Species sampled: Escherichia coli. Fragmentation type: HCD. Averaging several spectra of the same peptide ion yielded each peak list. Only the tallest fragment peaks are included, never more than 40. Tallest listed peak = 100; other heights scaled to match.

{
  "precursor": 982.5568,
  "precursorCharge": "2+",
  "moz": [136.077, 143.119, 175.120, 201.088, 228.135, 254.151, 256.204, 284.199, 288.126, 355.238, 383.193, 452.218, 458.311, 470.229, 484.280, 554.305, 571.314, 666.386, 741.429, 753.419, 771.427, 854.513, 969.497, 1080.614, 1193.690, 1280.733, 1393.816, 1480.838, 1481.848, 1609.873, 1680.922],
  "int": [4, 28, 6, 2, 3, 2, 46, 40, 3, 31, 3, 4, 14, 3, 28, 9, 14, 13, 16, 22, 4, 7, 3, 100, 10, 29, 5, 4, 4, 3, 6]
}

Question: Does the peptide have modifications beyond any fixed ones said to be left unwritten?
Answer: Yes (carbamidomethylation on the N-terminus).

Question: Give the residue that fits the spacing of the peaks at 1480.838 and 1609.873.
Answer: Gap 129.035: glutamate (E), residue mass 129.043.

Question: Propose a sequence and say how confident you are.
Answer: [Carbamidomethyl]-IIAESISLPEIPADVLAR [very high]

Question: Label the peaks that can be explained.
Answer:
143.119 a1
175.120 y1
201.088 int(AE)
256.204 a2
284.199 b2
355.238 b3
383.193 int(PADV)
458.311 y4
484.280 b4
571.314 b5
666.386 b6-H2O
741.429 y7
753.419 b7-H2O
771.427 b7
854.513 y8
1080.614 y10
1193.690 y11
1280.733 y12
1393.816 y13
1480.838 y14
1481.848 y14 13C
1609.873 y15
1680.922 y16

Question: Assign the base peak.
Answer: m/z 1080.614 represents y10, namely the last 10 residues (PEIPADVLAR), charge 1+.

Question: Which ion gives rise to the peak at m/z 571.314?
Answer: The signal at m/z 571.314 corresponds to b5, namely the first 5 residues (IIAES), charge 1+.